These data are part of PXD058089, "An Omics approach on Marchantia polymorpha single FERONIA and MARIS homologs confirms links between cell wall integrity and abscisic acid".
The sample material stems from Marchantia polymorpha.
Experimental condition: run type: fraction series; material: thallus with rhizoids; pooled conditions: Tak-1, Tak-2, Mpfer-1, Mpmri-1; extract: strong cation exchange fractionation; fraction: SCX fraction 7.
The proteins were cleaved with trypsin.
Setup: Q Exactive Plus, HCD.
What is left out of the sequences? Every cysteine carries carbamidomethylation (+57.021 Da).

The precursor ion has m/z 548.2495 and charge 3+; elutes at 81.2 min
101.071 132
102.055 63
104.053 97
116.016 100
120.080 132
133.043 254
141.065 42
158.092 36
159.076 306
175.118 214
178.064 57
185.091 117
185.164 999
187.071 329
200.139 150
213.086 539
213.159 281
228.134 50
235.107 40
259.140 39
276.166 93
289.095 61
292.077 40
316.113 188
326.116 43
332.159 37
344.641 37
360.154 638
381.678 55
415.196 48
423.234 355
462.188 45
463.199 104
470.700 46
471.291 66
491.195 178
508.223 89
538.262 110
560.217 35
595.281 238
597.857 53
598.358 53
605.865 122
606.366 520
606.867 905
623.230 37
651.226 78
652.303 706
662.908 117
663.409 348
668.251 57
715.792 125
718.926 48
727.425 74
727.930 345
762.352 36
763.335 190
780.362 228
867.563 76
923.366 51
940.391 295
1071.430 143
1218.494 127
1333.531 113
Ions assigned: y1 +R at 175.12 | y2 +T at 276.17 | y3 +F at 423.23 | y4 +D at 538.26 | y5 +G at 595.28 | y6 +G at 652.30 | y7 +Q at 780.36 | y8 +C at 940.39 | y8++ at 470.70 | y9 +M at 1071.43 | y10 +F at 1218.49 | y11 +D at 1333.53 | y12++ +P at 715.79 | b2 +VI at 213.16 | y1-NH3 at 158.09 | y2-NH3 at 259.14 | y7-H2O at 762.35 | y7-NH3 at 763.34 | y7-H2O++ at 381.68 | y8-NH3 at 923.37 | y8-NH3++ at 462.19 | a2 at 185.16 | int PD-CO at 185.09 | int PD at 213.09 | int CQ at 289.10 | int MC at 292.08 | int PDF at 360.15 | int PDFM at 491.20 | int PDFMC at 651.23 | immonium Q at 101.07 | immonium M at 104.05 | immonium F at 120.08 | immonium C(cam) at 133.04
Rank 1: VIPDFMCQGGDFTR
Assignment confidence: 99%
Modified residues: only the fixed ones; Formula: C71H107N19O22S2; Backbone bonds with an ion: 12 of 13; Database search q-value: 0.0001; Protein match: Peptidyl-prolyl cis-trans isomerase (AXG93_3932s1030, A0A176VHH1); Position in protein: 66-79; Precursor neutral mass: 1641.727 Da; Residues the ladder does not order: V1-I2